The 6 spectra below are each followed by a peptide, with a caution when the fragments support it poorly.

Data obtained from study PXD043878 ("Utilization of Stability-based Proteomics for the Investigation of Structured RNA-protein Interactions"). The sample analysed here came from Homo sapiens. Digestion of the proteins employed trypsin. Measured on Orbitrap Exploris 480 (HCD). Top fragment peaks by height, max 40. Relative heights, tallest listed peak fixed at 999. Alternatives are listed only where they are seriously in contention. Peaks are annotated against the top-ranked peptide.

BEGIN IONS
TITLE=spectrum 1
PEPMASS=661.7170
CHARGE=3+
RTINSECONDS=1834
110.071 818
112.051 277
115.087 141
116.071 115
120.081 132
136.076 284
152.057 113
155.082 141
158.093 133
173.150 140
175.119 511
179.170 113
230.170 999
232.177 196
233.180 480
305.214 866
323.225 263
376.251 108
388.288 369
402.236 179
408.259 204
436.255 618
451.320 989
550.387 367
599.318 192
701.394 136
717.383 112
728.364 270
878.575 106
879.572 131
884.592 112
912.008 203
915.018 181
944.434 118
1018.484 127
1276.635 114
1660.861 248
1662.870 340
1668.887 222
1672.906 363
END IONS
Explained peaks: 451.320 (y1 +K[+304.2071]); 550.387 (y2 +V); 436.255 (b1 +[+304.2071]-M); 599.318 (b2 +Y); 728.364 (b3 +E); 944.434 (b5 +SE); 717.383 (b7++ +GK[+304.2071]); 408.259 (a1); 136.076 (immonium Y); 305.214 (whole tag)
Candidate: [+304.2071]-MYESEGK[+304.2071]VK[+304.2071] (0.99)
Elemental formula: C70[13C]21H150N14[15N]6O25S | Source protein: Uveal autoantigen with coiled-coil domains and ankyrin repeats (UACA, Q9BZF9) | Protein's organism: Homo sapiens

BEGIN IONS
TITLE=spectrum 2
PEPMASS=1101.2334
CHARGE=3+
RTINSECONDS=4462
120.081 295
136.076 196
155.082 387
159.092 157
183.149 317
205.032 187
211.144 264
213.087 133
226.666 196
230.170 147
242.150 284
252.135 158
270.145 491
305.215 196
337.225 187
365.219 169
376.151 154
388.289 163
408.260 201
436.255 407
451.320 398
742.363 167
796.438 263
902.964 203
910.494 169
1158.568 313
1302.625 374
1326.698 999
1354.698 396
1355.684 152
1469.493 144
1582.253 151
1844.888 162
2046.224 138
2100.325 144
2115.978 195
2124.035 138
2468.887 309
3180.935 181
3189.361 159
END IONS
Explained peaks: 451.320 (y1 +K[+304.2071]); 796.438 (y4 +SEE); 1302.625 (y8); 270.145 (b3 +[+42.0106]-AGV); 1158.568 (b11); 1354.698 (b13 +PV); 252.135 (b3-H2O); 242.150 (a3); 1326.698 (a13); 365.219 (int. PGPL); 376.151 (int. PDY); 436.255 (int. PGPLA); 120.081 (immonium F); 136.076 (immonium Y); 305.215 (whole tag)
Candidate: [+42.0106]-AGVFPYRGPGNPVPGPLAPLPDYMSEEK[+304.2071] (0.60); else other (0.40)

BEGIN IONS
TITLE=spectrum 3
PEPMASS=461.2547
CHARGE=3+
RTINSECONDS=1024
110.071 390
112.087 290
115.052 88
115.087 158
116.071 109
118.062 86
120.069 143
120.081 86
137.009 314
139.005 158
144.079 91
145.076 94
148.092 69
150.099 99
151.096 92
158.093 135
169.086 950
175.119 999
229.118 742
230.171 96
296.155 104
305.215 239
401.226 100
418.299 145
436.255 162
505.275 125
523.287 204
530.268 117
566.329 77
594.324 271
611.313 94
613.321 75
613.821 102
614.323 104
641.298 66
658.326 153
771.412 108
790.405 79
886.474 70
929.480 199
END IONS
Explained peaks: 175.119 (y1 +R); 436.255 (b1 +[+304.2071]-M); 523.287 (b2 +S); 594.324 (b3 +A); 158.093 (y1-NH3); 401.226 (y3-NH3); 530.268 (y4-NH3); 658.326 (y5-NH3); 771.412 (y6-NH3); 929.480 (y8-NH3); 505.275 (b2-H2O); 566.329 (a3); 112.087 (immonium R-NH3); 305.215 (whole tag)
Candidate: [+304.2071]-MSALQESRR (0.99)
Elemental formula: C50[13C]7H101N17[15N]2O18S

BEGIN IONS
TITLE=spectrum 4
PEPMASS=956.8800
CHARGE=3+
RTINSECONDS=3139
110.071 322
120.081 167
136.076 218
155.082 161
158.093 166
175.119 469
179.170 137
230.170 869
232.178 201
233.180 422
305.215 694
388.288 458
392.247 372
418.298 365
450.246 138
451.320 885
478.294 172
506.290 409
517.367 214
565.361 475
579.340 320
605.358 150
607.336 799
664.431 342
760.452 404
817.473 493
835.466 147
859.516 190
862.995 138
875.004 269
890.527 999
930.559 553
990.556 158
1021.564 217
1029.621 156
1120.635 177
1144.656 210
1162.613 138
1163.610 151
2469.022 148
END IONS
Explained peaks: 451.320 (y1 +K[+304.2071]); 565.361 (y2 +N); 664.431 (y3 +V); 890.527 (y5 +PE); 1021.564 (y6 +M); 1120.635 (y7 +V); 862.995 (y10++ +GK[+304.2071]D); 392.247 (b1 +[+304.2071]-S); 506.290 (b2 +N); 607.336 (b3 +T); 817.473 (b5 +PI); 930.559 (b6 +L); 1029.621 (b7 +V); 1144.656 (b8 +D); 875.004 (b11++ +GK[+304.2071]D); 478.294 (a2); 579.340 (a3); 605.358 (int. DGK[+304.2071]); 305.215 (whole tag)
Candidate: [+304.2071]-SNTPILVDGK[+304.2071]DVMPEVNK[+304.2071] (0.99)
Elemental formula: C108[13C]21H217N25[15N]6O38S | Source protein: Glucose-6-phosphate isomerase (GPI, P06744) | Protein's organism: Homo sapiens

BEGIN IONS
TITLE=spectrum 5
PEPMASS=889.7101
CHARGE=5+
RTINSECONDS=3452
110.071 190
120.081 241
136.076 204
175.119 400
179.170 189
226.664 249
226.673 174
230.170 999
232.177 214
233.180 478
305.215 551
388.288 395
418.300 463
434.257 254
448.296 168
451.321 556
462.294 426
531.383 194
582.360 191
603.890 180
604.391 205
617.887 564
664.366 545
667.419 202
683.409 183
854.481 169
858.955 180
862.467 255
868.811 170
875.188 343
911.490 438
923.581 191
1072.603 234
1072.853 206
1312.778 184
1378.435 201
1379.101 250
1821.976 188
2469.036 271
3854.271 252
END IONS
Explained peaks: 451.321 (y1 +K[+304.2071]); 582.360 (y2 +M); 683.409 (y3 +T); 875.188 (y14+++); 434.257 (b1 +[+304.2071]-E); 923.581 (b3 +GK[+304.2071]); 462.294 (b3++); 617.887 (b6++ +PTI); 667.419 (b7++ +V); 1821.976 (b11); 911.490 (b11++); 120.081 (immonium F); 136.076 (immonium Y); 305.215 (whole tag)
Candidate: [+304.2071]-EGK[+304.2071]PTIVEEDDPELFK[+304.2071]QAVYK[+304.2071]QTMK[+304.2071] (0.90)
Elemental formula: C170[13C]35H332N36[15N]10O58S | Source protein: DnaJ homolog subfamily C member 8 (DNAJC8, O75937) | Protein's organism: Homo sapiens

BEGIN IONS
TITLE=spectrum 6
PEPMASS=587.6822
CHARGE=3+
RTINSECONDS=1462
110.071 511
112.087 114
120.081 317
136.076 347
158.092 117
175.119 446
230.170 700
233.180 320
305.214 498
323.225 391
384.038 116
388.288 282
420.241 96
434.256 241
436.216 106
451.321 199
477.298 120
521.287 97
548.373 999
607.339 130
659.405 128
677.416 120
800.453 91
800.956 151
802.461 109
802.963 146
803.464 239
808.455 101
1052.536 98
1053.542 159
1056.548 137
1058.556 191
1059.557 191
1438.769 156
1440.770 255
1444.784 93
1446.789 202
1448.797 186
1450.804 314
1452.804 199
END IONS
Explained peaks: 451.321 (y1 +K[+304.2071]); 548.373 (y2 +P); 677.416 (y3 +E); 808.455 (y4 +M); 434.256 (b1 +[+304.2071]-E); 521.287 (b2 +S); 477.298 (b3++ +K[+304.2071]); 607.339 (b5++ +ME); 659.405 (y3-H2O); 305.214 (whole tag)
Candidate: [+304.2071]-ESK[+304.2071]MEPK[+304.2071] (0.99)
Elemental formula: C59[13C]21H136N12[15N]6O22S | Source protein: ATP-dependent RNA helicase DDX42 (DDX42, Q86XP3) | Protein's organism: Homo sapiens